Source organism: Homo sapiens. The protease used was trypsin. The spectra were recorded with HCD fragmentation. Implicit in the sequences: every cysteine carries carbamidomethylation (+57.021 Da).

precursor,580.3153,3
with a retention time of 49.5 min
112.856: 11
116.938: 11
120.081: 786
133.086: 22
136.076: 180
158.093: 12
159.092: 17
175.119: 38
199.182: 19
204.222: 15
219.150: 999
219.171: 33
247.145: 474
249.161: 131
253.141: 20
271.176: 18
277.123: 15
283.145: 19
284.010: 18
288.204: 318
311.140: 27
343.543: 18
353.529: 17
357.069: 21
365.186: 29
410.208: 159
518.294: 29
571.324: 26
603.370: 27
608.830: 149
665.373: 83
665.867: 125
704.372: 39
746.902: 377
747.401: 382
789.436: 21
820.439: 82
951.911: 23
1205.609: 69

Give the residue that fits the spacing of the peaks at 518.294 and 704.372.
gap=186.078; residue=tryptophan (W); residue mass=186.079

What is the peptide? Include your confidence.
  VFYIGLRGEWTELR, high

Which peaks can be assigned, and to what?
- 120.081: imm F
- 136.076: imm Y
- 158.093: y1-NH3
- 159.092: imm W
- 175.119: y1
- 219.150: a2
- 247.145: b2
- 271.176: y2-NH3
- 283.145: int FY-CO
- 288.204: y2
- 311.140: int FY
- 410.208: b3
- 518.294: y4
- 608.830: y10 2+
- 665.373: y11 2+
- 704.372: y5
- 746.902: y12 2+
- 747.401: y12 2+ iso1
- 820.439: y13 2+

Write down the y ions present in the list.
y1, y2, y4, y5, y10, y11, y12 and y13.

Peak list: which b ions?
b2 and b3.

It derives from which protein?
PITH domain-containing protein 1 (PITHD1, Q9GZP4), residues 167 to 180.